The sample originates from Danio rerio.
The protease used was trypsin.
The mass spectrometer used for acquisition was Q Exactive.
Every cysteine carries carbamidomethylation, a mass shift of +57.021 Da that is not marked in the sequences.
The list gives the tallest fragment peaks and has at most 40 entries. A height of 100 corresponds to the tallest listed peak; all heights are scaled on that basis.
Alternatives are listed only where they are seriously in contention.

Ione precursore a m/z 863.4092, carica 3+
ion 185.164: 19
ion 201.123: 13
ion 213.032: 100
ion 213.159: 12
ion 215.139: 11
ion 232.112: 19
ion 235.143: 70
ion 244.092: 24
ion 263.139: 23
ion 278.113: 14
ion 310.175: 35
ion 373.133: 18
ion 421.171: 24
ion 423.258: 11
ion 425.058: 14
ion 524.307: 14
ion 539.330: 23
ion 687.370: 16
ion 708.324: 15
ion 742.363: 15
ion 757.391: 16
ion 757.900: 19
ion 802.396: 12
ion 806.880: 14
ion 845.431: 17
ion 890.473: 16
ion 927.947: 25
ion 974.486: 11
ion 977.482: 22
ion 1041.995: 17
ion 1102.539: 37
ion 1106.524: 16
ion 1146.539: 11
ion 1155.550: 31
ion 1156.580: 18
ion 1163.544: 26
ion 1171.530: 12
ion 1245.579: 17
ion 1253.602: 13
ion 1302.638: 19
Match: VYNEEVELEGRDPQQDYTLYK 99%
PTMs: none | Calculated mass: 2587.2078 Da | Intensity explained: 50% | Bonds covered: 13 of 20 | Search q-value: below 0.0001 | Protein: THO complex subunit 5 homolog (thoc5, Q6NY52) | Position in protein: 36-56 | Taxon: Danio rerio | Neutral mass: 2587.206 Da
Peak assignments: [(215.139, "int TL"), (235.143, "a2+"), (244.092, "int NE"), (263.139, "b2+"), (278.113, "int YN"), (310.175, "y2+"), (373.133, "int NEE"), (423.258, "y3+"), (524.307, "y4+"), (687.370, "y5+"), (708.324, "b12-H2O++"), (742.363, "y12++"), (802.396, "y6+"), (806.880, "y13++"), (927.947, "y15++"), (977.482, "y16++"), (1041.995, "y17++"), (1106.524, "y18++"), (1155.550, "y9+"), (1163.544, "y19++")]